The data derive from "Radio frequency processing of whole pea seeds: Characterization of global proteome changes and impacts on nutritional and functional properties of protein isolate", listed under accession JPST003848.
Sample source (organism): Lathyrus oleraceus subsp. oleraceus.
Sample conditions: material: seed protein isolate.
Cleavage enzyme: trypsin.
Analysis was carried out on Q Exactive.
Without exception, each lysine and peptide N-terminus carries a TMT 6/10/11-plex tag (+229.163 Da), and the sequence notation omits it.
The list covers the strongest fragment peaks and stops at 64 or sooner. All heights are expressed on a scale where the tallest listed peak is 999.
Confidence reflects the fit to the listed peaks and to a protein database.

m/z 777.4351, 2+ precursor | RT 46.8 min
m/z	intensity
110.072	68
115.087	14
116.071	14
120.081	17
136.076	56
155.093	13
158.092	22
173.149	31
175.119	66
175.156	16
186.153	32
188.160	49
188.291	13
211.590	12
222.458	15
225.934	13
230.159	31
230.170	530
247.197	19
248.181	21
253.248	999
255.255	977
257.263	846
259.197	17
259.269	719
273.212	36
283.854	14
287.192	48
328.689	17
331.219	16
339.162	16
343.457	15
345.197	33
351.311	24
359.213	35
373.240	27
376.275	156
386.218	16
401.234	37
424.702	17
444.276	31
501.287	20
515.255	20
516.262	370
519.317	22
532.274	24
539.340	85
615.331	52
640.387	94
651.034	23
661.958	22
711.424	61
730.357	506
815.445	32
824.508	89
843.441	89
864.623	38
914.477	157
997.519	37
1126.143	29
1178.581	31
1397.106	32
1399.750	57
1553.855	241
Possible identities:
#1 GNDVDLATYK (confidence 99%)
PTMs: only the fixed ones | Matched intensity: 37% | Cleavages seen: 9 of 9 | Protein: Glutathione peroxidase (KIW84_070886, A0A9D4VI11) | Residues: 22-31 | Order taken from the database: none
Fragment annotation:
376.275,y1
539.340,y2
640.387,y3
711.424,y4
824.508,y5
287.192,b1
401.234,b2
516.262,b3
615.331,b4
730.357,b5
843.441,b6
914.477,b7
1178.581,b9
997.519,b8-H2O
259.197,a1
373.240,a2
815.445,a6
1553.855,p
136.076,immonium Y
230.170,cleaved tag